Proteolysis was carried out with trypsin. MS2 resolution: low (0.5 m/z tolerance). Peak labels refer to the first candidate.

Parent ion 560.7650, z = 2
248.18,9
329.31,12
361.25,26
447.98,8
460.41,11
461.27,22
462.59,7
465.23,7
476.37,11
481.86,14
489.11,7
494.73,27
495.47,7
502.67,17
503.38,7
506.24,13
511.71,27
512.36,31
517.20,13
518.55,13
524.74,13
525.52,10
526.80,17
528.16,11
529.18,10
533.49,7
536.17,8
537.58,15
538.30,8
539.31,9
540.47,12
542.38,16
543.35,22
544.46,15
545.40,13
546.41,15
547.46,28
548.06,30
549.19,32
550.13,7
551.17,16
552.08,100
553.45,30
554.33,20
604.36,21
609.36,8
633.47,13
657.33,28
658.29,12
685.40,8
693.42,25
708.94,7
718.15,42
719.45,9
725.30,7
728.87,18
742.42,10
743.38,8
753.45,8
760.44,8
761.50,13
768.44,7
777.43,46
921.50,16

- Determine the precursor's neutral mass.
  Multiplying (m/z − 1.00728) by 2 gives a neutral mass of 1119.515 Da.

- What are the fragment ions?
  361.25 is y3+, 460.41 is y4+, 547.46 is y5+, 604.36 is y6+, 718.15 is y7+, 481.86 is y9++, 517.20 is b5+, 760.44 is b8+, 552.08 is precursor-H2O++

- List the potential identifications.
  ASDENGSVSVR
Probability correct: 0.99

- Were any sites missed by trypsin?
  The peptide contains none.

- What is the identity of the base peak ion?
  That's precursor-H2O++ at m/z 552.08, in other words the whole peptide after loss of water.

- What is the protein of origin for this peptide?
  Nitrogen regulatory protein PII (GLB1, A0ABF7PHF3), residues 47 to 57 (not unique: other genes encoding it, 1).